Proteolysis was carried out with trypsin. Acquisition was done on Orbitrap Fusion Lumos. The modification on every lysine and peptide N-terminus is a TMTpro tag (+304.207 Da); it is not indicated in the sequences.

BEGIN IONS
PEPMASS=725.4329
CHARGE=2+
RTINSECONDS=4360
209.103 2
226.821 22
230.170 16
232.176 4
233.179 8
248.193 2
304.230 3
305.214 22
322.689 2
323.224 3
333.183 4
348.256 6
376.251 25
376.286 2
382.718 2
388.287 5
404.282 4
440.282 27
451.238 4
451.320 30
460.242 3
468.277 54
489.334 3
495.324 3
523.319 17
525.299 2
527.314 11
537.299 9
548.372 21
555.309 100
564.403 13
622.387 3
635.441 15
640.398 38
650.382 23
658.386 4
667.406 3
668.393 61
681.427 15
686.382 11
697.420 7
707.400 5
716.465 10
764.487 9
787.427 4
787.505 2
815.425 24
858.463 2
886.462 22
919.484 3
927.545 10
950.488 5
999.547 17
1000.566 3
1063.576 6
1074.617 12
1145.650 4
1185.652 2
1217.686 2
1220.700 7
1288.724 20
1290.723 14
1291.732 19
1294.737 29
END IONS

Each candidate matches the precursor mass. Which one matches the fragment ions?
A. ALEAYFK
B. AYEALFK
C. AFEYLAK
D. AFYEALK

D, AFYEALK.

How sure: 0.99
Peak identities:
451.320: y1
376.251: b1
815.425: b4
886.462: b5
305.214: tag ion
523.319: b2
999.547: b6
635.441: y3
564.403: y2
1074.617: y6
686.382: b3
927.545: y5
764.487: y4
348.256: a1
658.386: a3
787.427: a4
495.324: a2
858.463: a5